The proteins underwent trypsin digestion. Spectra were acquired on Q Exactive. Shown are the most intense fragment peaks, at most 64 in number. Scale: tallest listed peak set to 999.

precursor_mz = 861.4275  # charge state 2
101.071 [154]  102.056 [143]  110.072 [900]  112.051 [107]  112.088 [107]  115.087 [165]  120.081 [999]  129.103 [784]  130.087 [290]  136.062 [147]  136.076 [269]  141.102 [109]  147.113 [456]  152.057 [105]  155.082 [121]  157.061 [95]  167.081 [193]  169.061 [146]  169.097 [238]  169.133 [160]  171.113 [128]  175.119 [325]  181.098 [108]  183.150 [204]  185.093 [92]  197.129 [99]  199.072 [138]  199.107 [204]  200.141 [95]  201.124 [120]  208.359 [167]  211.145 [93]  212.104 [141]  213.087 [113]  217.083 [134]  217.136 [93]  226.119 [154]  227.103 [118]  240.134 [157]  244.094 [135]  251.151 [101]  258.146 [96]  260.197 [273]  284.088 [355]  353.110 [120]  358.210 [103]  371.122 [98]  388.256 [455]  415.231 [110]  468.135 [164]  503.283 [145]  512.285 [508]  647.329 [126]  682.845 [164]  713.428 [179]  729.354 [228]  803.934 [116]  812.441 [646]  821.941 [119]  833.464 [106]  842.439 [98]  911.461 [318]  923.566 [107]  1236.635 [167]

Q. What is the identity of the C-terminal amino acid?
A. That is lysine (K).

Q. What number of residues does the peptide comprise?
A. 15 amino acid residues.

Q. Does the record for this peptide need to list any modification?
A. Yes, the peptide carries phosphorylation on S8.

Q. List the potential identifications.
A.
* RKAEEDLS(+79.97)PIDGALK [firm, 99%]

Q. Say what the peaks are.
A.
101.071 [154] [none]  102.056 [143] [immonium E]  110.072 [900] [none]  112.051 [107] [none]  112.088 [107] [immonium R-NH3]  115.087 [165] [none]  120.081 [999] [none]  129.103 [784] [y1-H2O]  130.087 [290] [y1-NH3]  136.062 [147] [none]  136.076 [269] [none]  141.102 [109] [none]  147.113 [456] [y1]  152.057 [105] [none]  155.082 [121] [none]  157.061 [95] [none]  167.081 [193] [none]  169.061 [146] [none]  169.097 [238] [none]  169.133 [160] [none]  171.113 [128] [none]  175.119 [325] [none]  181.098 [108] [none]  183.150 [204] [none]  185.093 [92] [none]  197.129 [99] [none]  199.072 [138] [none]  199.107 [204] [none]  200.141 [95] [none]  201.124 [120] [none]  208.359 [167] [none]  211.145 [93] [none]  212.104 [141] [none]  213.087 [113] [none]  217.083 [134] [none]  217.136 [93] [none]  226.119 [154] [none]  227.103 [118] [none]  240.134 [157] [none]  244.094 [135] [int DGA]  251.151 [101] [none]  258.146 [96] [none]  260.197 [273] [y2]  284.088 [355] [none]  353.110 [120] [none]  358.210 [103] [none]  371.122 [98] [none]  388.256 [455] [y4]  415.231 [110] [none]  468.135 [164] [none]  503.283 [145] [y5]  512.285 [508] [none]  647.329 [126] [b12-H3PO4++]  682.845 [164] [b13-H3PO4++]  713.428 [179] [none]  729.354 [228] [b6]  803.934 [116] [none]  812.441 [646] [prec-H3PO4++]  821.941 [119] [none]  833.464 [106] [none]  842.439 [98] [b7]  911.461 [318] [b8-H3PO4]  923.566 [107] [none]  1236.635 [167] [b11-H3PO4]

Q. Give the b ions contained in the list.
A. b6 and b7.

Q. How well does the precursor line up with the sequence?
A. The calculated value is m/z 861.4271, and the resulting error is +0.4 ppm.